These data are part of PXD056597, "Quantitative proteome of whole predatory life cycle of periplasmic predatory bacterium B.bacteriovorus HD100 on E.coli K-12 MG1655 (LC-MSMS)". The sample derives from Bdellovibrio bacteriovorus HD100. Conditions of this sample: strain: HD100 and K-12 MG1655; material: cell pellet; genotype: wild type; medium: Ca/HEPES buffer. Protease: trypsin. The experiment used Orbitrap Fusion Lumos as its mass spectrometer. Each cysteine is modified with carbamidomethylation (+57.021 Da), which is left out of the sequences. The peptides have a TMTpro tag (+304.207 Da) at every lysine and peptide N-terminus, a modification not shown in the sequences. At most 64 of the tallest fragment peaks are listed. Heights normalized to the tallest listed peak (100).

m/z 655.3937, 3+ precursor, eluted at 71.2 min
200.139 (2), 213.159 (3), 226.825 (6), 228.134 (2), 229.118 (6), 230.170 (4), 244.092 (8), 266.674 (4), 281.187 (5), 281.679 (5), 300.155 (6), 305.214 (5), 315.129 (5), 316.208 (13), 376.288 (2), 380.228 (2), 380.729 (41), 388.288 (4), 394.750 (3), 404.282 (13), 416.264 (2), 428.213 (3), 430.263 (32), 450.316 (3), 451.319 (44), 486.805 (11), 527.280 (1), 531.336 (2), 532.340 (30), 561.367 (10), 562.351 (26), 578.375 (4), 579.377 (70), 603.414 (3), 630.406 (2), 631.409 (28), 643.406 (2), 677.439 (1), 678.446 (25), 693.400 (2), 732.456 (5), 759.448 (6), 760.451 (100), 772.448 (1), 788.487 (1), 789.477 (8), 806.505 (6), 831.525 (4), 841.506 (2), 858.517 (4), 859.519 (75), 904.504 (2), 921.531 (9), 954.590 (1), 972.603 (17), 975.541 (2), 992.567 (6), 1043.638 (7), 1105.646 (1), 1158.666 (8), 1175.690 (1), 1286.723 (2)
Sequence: VQVEVLADQVQK
Probability correct: 99%
Mods: only the fixed ones
Molecular formula: C75[13C]14H152N18[15N]4O26
Calculated monoisotopic mass: 1963.1599 Da
Error: -0.3 ppm
Explained intensity: 78%
Bond coverage: 11 of 11
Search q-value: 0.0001
Protein: DUF2796 domain-containing protein (Bd1110, Q6MNX0)
Protein positions: 140-151
Precursor neutral mass: 1963.159 Da
Order not fixed by the main ion series: none
Fragment annotation: 760.451 is b4+, 859.519 is b5+, 579.377 is y2+, 451.319 is y1+, 532.340 is b2+, 631.409 is b3+, 562.351 is y2-NH3+, 678.446 is y3+, 972.603 is b6+, 404.282 is b1+, 561.367 is y2-H2O+, 921.531 is y5+, 789.477 is y4-NH3+, 244.092 is internal DQ, 1158.666 is b8+, 1043.638 is b7+, 300.155 is internal LAD, 229.118 is internal VE, 992.567 is y6+, 806.505 is y4+, 305.214 is intact tag, 315.129 is internal ADQ, 281.679 is y2-NH3++, 732.456 is a4+, 831.525 is a5+, 603.414 is a3+, 213.159 is internal VL, 428.213 is internal LADQ, 904.504 is y5-NH3+, 841.506 is b5-H2O+, 1286.723 is b9+, 376.288 is a1+, 228.134 is internal QV, 200.139 is internal QV-CO, 975.541 is y6-NH3+, 1105.646 is y7+, 954.590 is b6-H2O+